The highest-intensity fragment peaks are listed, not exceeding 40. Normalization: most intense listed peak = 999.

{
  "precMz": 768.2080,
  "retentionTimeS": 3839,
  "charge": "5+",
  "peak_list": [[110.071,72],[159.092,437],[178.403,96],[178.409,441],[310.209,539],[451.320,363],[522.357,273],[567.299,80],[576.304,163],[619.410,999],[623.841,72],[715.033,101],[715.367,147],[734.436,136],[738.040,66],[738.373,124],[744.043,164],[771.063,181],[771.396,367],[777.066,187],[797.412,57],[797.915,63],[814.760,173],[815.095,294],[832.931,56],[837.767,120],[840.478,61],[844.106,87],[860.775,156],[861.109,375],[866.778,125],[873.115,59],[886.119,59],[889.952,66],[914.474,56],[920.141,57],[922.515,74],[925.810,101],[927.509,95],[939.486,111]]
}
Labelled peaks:
y1 +K[TMTpro]	451.32
y2 +A	522.36
y3 +P	619.41
y3++	310.21
y4 +D	734.44
y6 +ST	922.52
b5	840.48
b6 +S	927.51
b8++ +HS	576.30
b12++	797.41
b13++ +A	832.93
b14++ +N	889.95
b15++ +V	939.49
b17+++ +HQ	715.03
b18+++ +S	744.04
b19+++ +V	777.07
b20+++ +I	814.76
b8-H2O++	567.30
b9-H2O++	623.84
imm. H	110.07
imm. W	159.09
b17+++ M+1	715.37
b12++ M+1	797.92
b20+++ M+1	815.10
Ranked matches:
1. [TMTpro]-SSTFLSHSISNQANVHQSVISSWLSTDPAK[TMTpro] [99%]
Mods: a TMTpro tag on the N-terminus and a TMTpro tag on K30
Elemental formula: C156[13C]14H268N42[15N]4O54
Calculated mass: 3835.9990 Da
Error: +1.2 ppm
Bond coverage: 16 of 29
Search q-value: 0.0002
Protein: Nucleoporin Nup43 (NUP43, Q8NFH3)
Position in protein: 308-337
Organism: Homo sapiens
Observed mass: 3836.004 Da
Order taken from the database: S1-L5, H7-S8, I9-Q12, H16-Q17, S21-L24, S25-T26

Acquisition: The analysed material came from Homo sapiens. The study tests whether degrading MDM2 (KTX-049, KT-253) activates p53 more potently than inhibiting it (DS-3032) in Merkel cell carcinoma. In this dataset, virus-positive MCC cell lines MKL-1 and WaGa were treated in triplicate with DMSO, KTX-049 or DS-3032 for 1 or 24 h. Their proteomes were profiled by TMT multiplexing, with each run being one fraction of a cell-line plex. The protease here was trypsin. Note that the data were acquired on Orbitrap Fusion Lumos with HCD fragmentation.